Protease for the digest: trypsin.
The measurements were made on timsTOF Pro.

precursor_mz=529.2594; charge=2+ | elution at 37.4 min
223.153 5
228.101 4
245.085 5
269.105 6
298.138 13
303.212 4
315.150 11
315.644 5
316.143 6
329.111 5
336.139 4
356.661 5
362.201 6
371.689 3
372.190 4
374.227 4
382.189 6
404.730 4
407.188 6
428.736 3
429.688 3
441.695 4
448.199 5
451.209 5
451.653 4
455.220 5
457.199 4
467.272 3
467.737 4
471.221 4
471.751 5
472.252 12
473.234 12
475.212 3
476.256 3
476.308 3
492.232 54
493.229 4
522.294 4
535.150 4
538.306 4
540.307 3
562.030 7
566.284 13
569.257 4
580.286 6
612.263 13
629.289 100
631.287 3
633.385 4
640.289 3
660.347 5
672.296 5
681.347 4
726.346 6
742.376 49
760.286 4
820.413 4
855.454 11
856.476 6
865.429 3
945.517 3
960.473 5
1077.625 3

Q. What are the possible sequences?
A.
1. DSLLHMWR (confident)

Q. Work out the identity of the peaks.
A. 269.105 is internal-HM, 298.138 is b3-H2O, 315.150 is y4 2+, 316.143 is b3, 371.689 is y5 2+, 382.189 is internal-LHM, 471.751 is y7 2+, 475.212 is y3-NH3, 492.232 is y3, 566.284 is b5, 612.263 is y4-NH3, 629.289 is y4, 742.376 is y5, 855.454 is y6

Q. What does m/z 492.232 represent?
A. You are looking at y3 at m/z 492.232, which corresponds to the last 3 residues (MWR), charge 1+.

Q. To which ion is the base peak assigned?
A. You are looking at y4 at m/z 629.289, which corresponds to the last 4 residues (HMWR), charge 1+.

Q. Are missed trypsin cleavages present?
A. There are none.

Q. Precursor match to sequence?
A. Calculated m/z 529.2660 implies an error of -12.5 ppm.